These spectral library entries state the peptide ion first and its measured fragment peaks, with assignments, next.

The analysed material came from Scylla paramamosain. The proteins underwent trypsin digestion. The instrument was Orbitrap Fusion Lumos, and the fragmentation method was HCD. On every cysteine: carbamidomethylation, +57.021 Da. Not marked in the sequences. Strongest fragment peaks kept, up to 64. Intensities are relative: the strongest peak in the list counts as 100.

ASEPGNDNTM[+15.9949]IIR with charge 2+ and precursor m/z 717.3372
```
102.055  34 [imm E]
110.071  24
120.081  8
127.086  29
129.102  30
130.086  9
131.081  6 [a2]
136.075  16
141.066  20 [b2-H2O]
141.102  7
147.113  19
153.102  10
155.081  28
158.092  8 [y1-NH3]
159.076  11 [b2]
175.119  66 [y1]
178.301  26
178.308  6
185.092  7
187.144  8
198.123  8
199.071  17
209.092  15
210.124  11
212.103  11
238.118  13
255.145  7
260.197  8
269.124  19 [internal PGN]
270.108  15 [b3-H2O]
271.176  7 [y2-NH3]
288.202  21 [y2]
304.161  8
335.135  6
361.244  16
384.151  17 [internal PGND]
392.192  9
401.286  17 [y3]
458.307  15
484.323  16 [y4-CH4SO]
541.781  12 [y10-CH4SO++]
542.328  7
548.321  8 [y4]
554.244  8
569.249  6
573.782  13 [y10++]
585.371  22 [y5-CH4SO]
632.397  8
649.368  11 [y5]
682.386  6
699.414  57 [y6-CH4SO]
760.454  7
763.411  13 [y6]
814.439  35 [y7-CH4SO]
861.501  13
878.439  13 [y7]
928.483  32 [y8-CH4SO]
944.537  10
968.476  18
985.504  100 [y9-CH4SO]
1049.501  28 [y9]
1065.527  9
1082.557  96 [y10-CH4SO]
1146.557  13 [y10]
```
Conf.: high